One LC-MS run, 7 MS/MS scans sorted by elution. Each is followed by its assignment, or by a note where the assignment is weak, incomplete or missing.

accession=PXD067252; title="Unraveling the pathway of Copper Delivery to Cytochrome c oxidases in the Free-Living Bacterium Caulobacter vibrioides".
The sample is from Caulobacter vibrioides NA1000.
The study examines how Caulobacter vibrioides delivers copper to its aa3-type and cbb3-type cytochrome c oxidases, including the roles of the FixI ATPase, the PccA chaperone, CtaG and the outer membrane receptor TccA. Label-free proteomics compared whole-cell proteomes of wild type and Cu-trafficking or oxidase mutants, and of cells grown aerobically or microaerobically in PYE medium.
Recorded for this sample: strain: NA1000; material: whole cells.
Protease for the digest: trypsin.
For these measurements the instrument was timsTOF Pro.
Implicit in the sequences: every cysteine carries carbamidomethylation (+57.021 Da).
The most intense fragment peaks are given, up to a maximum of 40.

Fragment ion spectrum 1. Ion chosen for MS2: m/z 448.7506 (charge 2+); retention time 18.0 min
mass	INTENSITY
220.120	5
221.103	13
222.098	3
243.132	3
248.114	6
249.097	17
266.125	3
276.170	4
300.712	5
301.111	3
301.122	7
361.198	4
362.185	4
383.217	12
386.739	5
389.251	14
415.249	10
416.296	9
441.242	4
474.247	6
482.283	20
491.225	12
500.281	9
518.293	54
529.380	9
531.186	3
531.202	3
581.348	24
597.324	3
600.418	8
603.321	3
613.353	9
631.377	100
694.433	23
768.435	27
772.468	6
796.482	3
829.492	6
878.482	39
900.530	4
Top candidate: QHLELTR
Confidence in the match: firm, 99%
Error: -1.0 ppm
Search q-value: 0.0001
Protein match: Tryptophan--tRNA ligase (trpS, Q9AC05)
Organism: Caulobacter vibrioides
Fragment matches:
- int LE, 243.132
- b2-H2O, 248.114
- b2-NH3, 249.097
- b2, 266.125
- y2, 276.170
- b3-H2O, 361.198
- b3-NH3, 362.185
- y3, 389.251
- b4-NH3, 491.225
- y4-H2O, 500.281
- y4, 518.293
- b5-H2O, 603.321
- y5, 631.377
- y6, 768.435

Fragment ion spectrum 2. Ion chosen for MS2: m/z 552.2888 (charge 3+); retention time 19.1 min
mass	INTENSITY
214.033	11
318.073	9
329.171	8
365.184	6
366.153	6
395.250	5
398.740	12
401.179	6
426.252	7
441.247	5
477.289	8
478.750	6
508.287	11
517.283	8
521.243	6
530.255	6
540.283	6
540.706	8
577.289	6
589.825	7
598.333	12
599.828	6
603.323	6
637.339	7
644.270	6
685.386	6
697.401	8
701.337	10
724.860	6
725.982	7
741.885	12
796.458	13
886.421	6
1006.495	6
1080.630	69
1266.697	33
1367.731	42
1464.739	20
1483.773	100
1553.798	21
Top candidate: TADTADQRPPVQTVR
Confidence in the match: firm, 99%
Error: +0.7 ppm
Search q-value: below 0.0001
Protein match: Sulfate transport system permease protein CysT (CCNA_01668, A0A0H3C9Z3)
Organism: Caulobacter vibrioides
Fragment matches:
- y7++, 398.740
- y10-NH3++, 589.825
- y10++, 598.333
- y13++, 741.885
- y7, 796.458
- y9, 1080.630
- y11, 1266.697
- y12, 1367.731
- y13-H2O, 1464.739
- y14, 1553.798

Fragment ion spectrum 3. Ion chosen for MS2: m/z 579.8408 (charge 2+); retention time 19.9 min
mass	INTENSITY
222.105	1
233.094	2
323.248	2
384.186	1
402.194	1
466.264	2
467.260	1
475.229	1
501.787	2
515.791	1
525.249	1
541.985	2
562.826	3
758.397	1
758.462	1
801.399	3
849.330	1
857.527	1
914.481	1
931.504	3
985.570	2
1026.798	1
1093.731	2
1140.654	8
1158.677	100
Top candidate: KVLGGRFPER
Confidence in the match: good, 90%
Error: +0.1 ppm
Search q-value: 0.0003
Protein match: Large ribosomal subunit protein uL13 (rplM, A0A0H3C7X8)
Organism: Caulobacter vibrioides
Fragment matches:
- b3-H2O, 323.248
- y3-NH3, 384.186
- y8++, 466.264
- y9++, 515.791
- b7, 758.462
- y7-NH3, 801.399
- y8-NH3, 914.481
- y8, 931.504
- precursor, 1158.677

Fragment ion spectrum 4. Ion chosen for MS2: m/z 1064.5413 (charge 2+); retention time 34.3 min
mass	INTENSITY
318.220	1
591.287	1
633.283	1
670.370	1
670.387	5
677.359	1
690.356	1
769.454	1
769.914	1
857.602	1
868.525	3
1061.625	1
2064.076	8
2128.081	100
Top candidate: LAEEFVSAM[Oxidation]EHVVGPQAAVK
Confidence in the match: tentative, 60%
Other candidates: none of these - tentative, 40%
Fragment matches:
- y7, 670.387
- y8, 769.454
- y15++, 769.914
- y9, 868.525
- precursor, 2128.081

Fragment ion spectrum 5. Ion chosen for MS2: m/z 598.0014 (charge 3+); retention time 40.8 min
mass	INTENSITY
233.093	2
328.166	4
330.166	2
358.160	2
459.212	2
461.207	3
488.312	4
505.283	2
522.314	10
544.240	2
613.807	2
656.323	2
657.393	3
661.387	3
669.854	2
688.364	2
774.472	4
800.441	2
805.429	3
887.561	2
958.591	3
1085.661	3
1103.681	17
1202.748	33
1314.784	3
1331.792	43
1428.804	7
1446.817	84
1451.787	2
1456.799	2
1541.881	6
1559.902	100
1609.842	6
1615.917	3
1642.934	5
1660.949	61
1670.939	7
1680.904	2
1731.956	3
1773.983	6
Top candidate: MTLDEVQAILRPHLR
Confidence in the match: firm, 99%
Error: -0.1 ppm
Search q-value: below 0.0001
Protein match: Chromosomal replication initiator protein DnaA (dnaA, B8GWW5)
Organism: Caulobacter vibrioides
Fragment matches:
- b2, 233.093
- b3-H2O, 328.166
- int TLD, 330.166
- int LDE, 358.160
- int TLDE, 459.212
- b4, 461.207
- y8++, 488.312
- y4, 522.314
- y11-H2O++, 657.393
- y5-NH3, 661.387
- y6-NH3, 774.472
- b14-H2O++, 800.441
- y7-NH3, 887.561
- y8-NH3, 958.591
- y9, 1103.681
- y10, 1202.748
- y11, 1331.792
- y12-H2O, 1428.804
- y12, 1446.817
- y13-H2O, 1541.881
- y13, 1559.902
- y14-H2O, 1642.934
- y14, 1660.949

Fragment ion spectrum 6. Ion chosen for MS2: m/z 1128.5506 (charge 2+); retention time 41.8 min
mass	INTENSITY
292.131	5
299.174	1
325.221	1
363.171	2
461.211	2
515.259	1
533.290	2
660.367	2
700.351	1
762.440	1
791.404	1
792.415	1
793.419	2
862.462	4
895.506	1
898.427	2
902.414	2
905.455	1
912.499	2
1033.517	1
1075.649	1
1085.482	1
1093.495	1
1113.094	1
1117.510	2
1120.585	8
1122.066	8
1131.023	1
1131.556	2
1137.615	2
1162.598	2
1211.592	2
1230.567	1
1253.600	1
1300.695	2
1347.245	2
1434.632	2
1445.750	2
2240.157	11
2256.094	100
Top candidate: YGAAVVVMAFDEVGQADTEKR
Confidence in the match: good, 90%
Error: -1.1 ppm
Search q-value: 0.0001
Protein match: Methionine synthase (CCNA_02221, A0A0H3CA50)
Organism: Caulobacter vibrioides
Fragment matches:
- b3, 292.131
- b4, 363.171
- b7, 660.367
- b8, 791.404
- b9, 862.462
- y11-NH3, 1230.567
- b12, 1253.600

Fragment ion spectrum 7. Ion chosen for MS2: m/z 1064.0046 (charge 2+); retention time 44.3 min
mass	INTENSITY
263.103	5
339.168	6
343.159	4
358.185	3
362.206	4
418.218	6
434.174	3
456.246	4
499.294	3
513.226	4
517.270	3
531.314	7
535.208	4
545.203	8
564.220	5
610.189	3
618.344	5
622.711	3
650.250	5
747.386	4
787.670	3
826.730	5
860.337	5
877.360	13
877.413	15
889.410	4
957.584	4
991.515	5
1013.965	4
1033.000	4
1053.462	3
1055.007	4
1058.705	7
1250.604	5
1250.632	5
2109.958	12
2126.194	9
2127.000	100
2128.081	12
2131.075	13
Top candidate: GAM[Oxidation]GETSNLSTAIMESLDGVK
Confidence in the match: good, 90%
Error: +3.5 ppm
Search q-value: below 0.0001
Protein match: Phospholipid-lipopolysaccharide ABC transporter (CCNA_00307, A0A0H3C504)
Organism: Caulobacter vibrioides
Fragment matches:
- y5, 531.314
- b6-H2O, 545.203
- y6, 618.344
- b7, 650.250
- y7, 747.386
- b9-NH3, 860.337
- b9, 877.360
- y9, 991.515
- precursor-H2O++, 1055.007
- y12, 1250.632
- precursor, 2127.000